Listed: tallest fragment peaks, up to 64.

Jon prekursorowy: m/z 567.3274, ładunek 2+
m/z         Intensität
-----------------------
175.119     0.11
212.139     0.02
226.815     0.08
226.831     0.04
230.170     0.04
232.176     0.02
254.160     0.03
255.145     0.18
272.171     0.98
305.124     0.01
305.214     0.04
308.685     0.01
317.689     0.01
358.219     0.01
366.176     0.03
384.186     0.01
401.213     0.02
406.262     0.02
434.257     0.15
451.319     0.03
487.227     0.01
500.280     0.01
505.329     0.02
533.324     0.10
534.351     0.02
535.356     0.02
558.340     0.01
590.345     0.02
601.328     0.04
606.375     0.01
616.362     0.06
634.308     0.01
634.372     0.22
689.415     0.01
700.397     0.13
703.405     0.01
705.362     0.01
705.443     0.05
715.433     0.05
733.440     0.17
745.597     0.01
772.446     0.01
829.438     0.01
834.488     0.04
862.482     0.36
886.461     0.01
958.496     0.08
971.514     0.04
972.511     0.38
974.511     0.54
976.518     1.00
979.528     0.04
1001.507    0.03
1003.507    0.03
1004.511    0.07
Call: (tmtpro)-EVTVEPR 99%
Modifications: a TMTpro tag on the N-terminus | Monoisotopic mass: 1132.6413 Da | Error: -0.9 ppm | Matched intensity: 51% | Protein match: Lipoprotein (Bd2371, Q6MKL7) | Order taken from the database: none
Marked peaks: y2 (272.17), b5 (862.48), b3 (634.37), y2-17 (255.15), b4 (733.44), b1 (434.26), y6 (700.40), y1 (175.12), b2 (533.32), b3-18 (616.36), b4-18 (715.43), a4 (705.44), a5 (834.49), y5 (601.33), whole tag (305.21), y2-18 (254.16), a2 (505.33), y3 (401.21), a1 (406.26), y3-17 (384.19), y4 (500.28), a3 (606.38)

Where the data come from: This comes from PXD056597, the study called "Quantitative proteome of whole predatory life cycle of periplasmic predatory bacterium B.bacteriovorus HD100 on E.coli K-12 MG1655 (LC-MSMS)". Origin (species): Bdellovibrio bacteriovorus HD100. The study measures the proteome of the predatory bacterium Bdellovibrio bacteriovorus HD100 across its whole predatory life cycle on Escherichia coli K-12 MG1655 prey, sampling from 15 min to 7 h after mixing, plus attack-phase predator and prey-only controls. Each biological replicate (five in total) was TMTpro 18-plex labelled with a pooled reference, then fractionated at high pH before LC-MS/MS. The sample: strain: HD100 and K-12 MG1655; material: cell pellet; genotype: wild type; medium: Ca/HEPES buffer. The proteins underwent trypsin digestion. Spectrometer: Orbitrap Fusion Lumos.